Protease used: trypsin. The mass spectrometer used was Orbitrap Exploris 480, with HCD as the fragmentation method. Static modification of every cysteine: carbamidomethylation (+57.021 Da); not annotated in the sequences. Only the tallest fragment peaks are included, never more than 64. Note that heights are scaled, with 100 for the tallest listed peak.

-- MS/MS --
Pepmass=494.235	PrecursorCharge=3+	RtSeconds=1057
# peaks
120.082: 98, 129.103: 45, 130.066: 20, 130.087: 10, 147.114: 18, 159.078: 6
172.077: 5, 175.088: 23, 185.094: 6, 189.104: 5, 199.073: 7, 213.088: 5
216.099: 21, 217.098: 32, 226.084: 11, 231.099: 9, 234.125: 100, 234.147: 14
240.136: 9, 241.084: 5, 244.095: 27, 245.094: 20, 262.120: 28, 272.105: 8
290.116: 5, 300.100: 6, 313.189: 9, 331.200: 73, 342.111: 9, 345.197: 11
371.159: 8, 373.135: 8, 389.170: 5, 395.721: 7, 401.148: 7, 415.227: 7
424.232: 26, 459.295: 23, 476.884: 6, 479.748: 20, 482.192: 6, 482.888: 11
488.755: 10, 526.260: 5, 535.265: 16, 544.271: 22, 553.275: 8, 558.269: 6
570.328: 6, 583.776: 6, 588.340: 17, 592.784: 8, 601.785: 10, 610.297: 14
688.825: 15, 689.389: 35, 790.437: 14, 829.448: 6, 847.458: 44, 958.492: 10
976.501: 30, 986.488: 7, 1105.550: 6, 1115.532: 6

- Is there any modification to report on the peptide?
  No modifications to list.

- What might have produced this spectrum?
  #1 NFNEEGTTEKPSK (0.99)

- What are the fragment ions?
  147.114 is y(1)+ +K | 234.147 is y(2)+ +S | 331.200 is y(3)+ +P | 459.295 is y(4)+ +K | 588.340 is y(5)+ +E | 689.389 is y(6)+ +T | 345.197 is y(6)++ | 790.437 is y(7)+ +T | 395.721 is y(7)++ | 847.458 is y(8)+ +G | 424.232 is y(8)++ | 976.501 is y(9)+ +E | 488.755 is y(9)++ | 1105.550 is y(10)+ +E | 553.275 is y(10)++ | 610.297 is y(11)++ +N | 262.120 is b(2)+ +NF | 129.103 is y(1)-H2O+ | 130.087 is y(1)-NH3+ | 313.189 is y(3)-H2O+ | 570.328 is y(5)-H2O+ | 829.448 is y(8)-H2O+ | 415.227 is y(8)-H2O++ | 958.492 is y(9)-H2O+ | 479.748 is y(9)-H2O++ | 544.271 is y(10)-H2O++ | 601.785 is y(11)-NH3++ | 245.094 is b(2)-NH3+ | 234.125 is a(2)+ | 159.078 is int. GT | 185.094 is int. PS | 213.088 is int. TE-H2O | 216.099 is int. NE-CO | 226.084 is int. NE-H2O | 231.099 is int. TE | 244.095 is int. NE | 373.135 is int. NEE | 389.170 is int. EGTT | 120.082 is F immonium

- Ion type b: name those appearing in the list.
  b2.

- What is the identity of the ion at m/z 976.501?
  The peak at m/z 976.501 belongs to y(9)+, i.e. the last 9 residues (EGTTEKPSK), charge 1+.